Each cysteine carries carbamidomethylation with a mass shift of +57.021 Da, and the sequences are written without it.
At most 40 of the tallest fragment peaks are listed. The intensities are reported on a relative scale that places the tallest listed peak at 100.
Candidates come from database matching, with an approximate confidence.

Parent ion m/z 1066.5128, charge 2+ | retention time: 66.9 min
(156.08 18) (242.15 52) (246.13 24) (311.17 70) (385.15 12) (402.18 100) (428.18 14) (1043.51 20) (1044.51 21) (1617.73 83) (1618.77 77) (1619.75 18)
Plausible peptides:
* LQCLPQSDFPELTAGAFTH	0.90
Mods: only the fixed ones | Monoisotopic mass: 2131.0044 Da | Precursor mass error: +3.1 ppm | Share of listed intensity explained: 60% | Bond coverage: 5 of 18 | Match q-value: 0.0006 | Protein's organism: Brucella abortus | Measured neutral mass: 2131.011 Da
Marked peaks:
ion	m/z
y1	156.08
y10	1043.51
y15	1617.73
b2	242.15
b3	402.18
b3-17	385.15
y10 isotope	1044.51

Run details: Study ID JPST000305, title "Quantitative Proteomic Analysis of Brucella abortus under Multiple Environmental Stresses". The sample analysed here came from Brucella abortus. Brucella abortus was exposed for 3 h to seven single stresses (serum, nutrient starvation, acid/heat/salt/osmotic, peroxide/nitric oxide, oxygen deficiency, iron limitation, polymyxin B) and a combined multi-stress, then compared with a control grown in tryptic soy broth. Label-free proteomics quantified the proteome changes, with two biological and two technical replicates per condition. Conditions of this sample: strain: 104-M; material: cells. Digestion of the proteins employed trypsin. Spectrometer: Q Exactive.